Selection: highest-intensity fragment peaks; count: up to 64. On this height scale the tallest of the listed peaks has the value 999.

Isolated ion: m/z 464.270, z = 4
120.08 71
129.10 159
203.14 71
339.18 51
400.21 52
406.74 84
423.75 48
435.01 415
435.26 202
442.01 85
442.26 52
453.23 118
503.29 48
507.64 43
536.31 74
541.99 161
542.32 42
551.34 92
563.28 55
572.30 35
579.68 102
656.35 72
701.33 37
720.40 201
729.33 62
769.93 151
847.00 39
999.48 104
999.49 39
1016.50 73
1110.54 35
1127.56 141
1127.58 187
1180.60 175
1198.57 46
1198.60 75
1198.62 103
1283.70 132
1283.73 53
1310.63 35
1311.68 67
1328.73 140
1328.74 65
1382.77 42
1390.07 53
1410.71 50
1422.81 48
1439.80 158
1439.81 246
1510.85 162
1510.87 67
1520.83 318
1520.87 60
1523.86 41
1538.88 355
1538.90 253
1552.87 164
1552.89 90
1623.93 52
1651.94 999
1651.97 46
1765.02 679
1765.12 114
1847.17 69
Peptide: (-17.03)-QARNFERNKAIKVIIA, 99%
PTMs: cyclisation to pyroglutamate on the N-terminus | Chemical formula: C83H140N26O22 | Monoisotopic mass: 1853.0636 Da | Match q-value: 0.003 | Organism: Homo sapiens | Measured neutral mass: 1853.051 Da | Residues whose order the peaks leave open: Q1-R3, F5-E6, R7-N8
Annotation:
1651.94 b14
1765.02 b15
1538.88 b13
1520.83 b13-H2O
720.40 b12++
1180.60 b10-H2O
1439.80 b12
769.93 b13++
1127.56 b9
1283.70 a11
453.23 b4
999.48 b8
1198.60 b10
656.35 b11++
120.08 imm(F)
203.14 y2
1311.68 b11
1510.87 a13
729.33 b6
400.21 b10+++
1623.93 a14
339.18 b3
701.33 a6
1110.54 b9-NH3

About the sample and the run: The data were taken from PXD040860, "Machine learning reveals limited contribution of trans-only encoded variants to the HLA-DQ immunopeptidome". Sample from Homo sapiens. Sample details: run type: fraction series; strain: IHW09060; material: HLA-homozygous B lymphoblastoid cells; medium: RPMI with 15% fetal bovine serum and sodium pyruvate; extract: HLA-DQ-bound peptides (SPVL3 antibody affinity eluate); fraction: RP-HPLC fraction 20. Protease treatment was omitted before the peptides were measured. Which instrument? TripleTOF 5600.